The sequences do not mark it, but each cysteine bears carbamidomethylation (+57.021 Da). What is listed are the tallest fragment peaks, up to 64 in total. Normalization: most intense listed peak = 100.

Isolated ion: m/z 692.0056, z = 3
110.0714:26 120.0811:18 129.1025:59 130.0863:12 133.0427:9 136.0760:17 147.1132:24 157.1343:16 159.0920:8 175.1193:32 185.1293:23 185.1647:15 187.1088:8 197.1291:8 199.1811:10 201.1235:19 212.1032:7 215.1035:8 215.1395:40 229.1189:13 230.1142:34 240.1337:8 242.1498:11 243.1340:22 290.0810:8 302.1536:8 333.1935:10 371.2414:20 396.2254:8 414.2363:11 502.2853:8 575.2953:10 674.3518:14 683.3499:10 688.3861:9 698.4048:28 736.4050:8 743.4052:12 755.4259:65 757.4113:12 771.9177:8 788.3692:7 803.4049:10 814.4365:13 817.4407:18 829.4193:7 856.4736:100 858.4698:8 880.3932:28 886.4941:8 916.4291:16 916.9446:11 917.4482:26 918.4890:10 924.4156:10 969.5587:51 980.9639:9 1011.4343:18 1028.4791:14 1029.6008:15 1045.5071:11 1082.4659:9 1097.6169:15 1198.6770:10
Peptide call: LECEKQQIQNDLNQWK, 99%
Chemical formula: C88H140N26O30S | Precursor error: +0.0 ppm | Matched intensity: 27% | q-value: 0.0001 | Taxon: Homo sapiens
Labelled peaks:
y1: 147.1132
y2: 333.1935
y4: 575.2953
y5: 688.3861
y6: 803.4049
y7: 917.4482
y8: 1045.5071
y12++: 771.9177
y15++: 980.9639
b2: 243.1340
b6: 788.3692
b7: 916.4291
y1-H2O: 129.1025
y1-NH3: 130.0863
y8-NH3: 1028.4791
a2: 215.1395
imm(C(cam)): 133.0427
imm(W): 159.0920

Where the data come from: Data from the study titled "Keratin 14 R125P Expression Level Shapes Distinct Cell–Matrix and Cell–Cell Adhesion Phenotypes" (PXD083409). The sample originates from Homo sapiens. Sample conditions: material: integrin adhesion complexes from keratinocytes; time: 72 h culture; extract: DTBP-crosslinked integrin adhesion complex isolation, in-gel trypsin digestion. Proteolysis: trypsin. For these measurements the instrument was Q Exactive HF.